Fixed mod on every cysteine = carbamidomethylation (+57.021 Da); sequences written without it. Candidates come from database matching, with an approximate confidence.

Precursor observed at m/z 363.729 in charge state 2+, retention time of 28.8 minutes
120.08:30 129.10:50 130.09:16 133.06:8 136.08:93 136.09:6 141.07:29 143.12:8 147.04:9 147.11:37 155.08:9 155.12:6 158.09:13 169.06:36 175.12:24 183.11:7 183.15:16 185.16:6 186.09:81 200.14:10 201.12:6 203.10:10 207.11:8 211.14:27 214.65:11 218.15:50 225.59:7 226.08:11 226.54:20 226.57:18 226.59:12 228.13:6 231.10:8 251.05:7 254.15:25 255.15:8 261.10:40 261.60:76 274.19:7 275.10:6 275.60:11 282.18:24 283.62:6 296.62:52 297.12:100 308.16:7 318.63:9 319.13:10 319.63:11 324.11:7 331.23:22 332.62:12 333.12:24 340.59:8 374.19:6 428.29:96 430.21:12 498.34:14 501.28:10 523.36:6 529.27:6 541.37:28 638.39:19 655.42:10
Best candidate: ANLPLAK
Reliability: very high
Mods: none | Cleavages seen: 6 of 6 | Taxon: Fervidobacterium pennivorans | Measured neutral mass: 725.443 Da
Marked peaks: y1 +K at 147.11, y2 +A at 218.15, y3 +L at 331.23, y4 +P at 428.29, y4^2 at 214.65, y5 +L at 541.37, y6 +N at 655.42, b2 +AN at 186.09, y1-H2O at 129.10, y1-NH3 at 130.09, y2-H2O at 200.14, y2-NH3 at 201.12, y6-NH3 at 638.39, b2-NH3 at 169.06, a2 at 158.09, internal PLA at 282.18

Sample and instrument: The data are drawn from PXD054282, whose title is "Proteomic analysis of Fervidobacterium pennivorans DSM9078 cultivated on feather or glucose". The sample under study is from Fervidobacterium pennivorans DSM 9078. Experimental condition: strain: DSM 9078; genome: CP003260. Peptides were generated by digestion with trypsin. What were the spectra measured on? Orbitrap Exploris 480.